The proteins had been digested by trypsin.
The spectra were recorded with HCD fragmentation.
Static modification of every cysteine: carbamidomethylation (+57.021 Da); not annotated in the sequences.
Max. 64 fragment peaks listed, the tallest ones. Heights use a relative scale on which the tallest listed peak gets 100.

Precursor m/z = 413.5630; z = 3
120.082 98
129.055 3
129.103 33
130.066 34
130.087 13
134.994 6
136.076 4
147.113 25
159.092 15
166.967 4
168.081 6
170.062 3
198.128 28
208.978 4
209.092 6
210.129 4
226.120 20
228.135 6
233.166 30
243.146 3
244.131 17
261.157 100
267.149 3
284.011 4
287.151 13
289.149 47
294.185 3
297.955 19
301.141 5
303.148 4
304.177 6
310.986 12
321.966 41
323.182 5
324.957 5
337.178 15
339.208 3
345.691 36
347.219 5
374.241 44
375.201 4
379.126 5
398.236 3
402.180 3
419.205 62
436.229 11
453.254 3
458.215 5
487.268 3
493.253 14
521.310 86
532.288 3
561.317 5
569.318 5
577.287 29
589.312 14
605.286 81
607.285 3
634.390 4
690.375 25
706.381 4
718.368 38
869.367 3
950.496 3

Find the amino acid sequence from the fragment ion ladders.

A neutral mass of 1237.667 Da follows from the precursor at m/z 413.5630 with charge 3+.

y series, C-terminal residue first, counted from water plus a proton (19.018):
y1 147.113: +128.095 = K
y2 261.157: +114.044 = N
y3 374.241: +113.084 = L/I
y4 521.310: +147.069 = F
y5 634.390: +113.080 = L/I
Between the last y ion and the whole peptide (MH+): 604.28 = a stretch that the mass alone does not identify

From a start of one proton (1.007), the b ions read from the N-terminal end:
b2 304.177: +303.170 = a gap that could be F + R
b3 419.205: +115.028 = possibly D
b4 605.286: +186.081 = W
b5 718.368: +113.082 = L/I

So far the sequence reads [303.170 Da][115.028 Da]WLFLNK, with masses in place of the unread parts. Each L may be isoleucine.

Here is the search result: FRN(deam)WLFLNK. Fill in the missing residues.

303.170 Da is FR, whose residues add up to 303.170.
115.028 Da is N(deam), whose residues add up to 115.027.
Total: 1237.661 Da calculated, 1237.667 Da from the precursor.

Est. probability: 0.99
Fragment assignments:
- y1+, 147.113
- y2+, 261.157
- y3+, 374.241
- y4+, 521.310
- y5+, 634.390
- b2+, 304.177
- b3+, 419.205
- b4+, 605.286
- b4++, 303.148
- b5+, 718.368
- y1-H2O+, 129.103
- y1-NH3+, 130.087
- y2-H2O+, 243.146
- y2-NH3+, 244.131
- b2-NH3+, 287.151
- b3-NH3+, 402.180
- a4+, 577.287
- a5+, 690.375
- int(LN), 228.135
- int(FLN), 375.201
- int(RN(deam)W), 458.215
- immonium F, 120.082
- immonium W, 159.092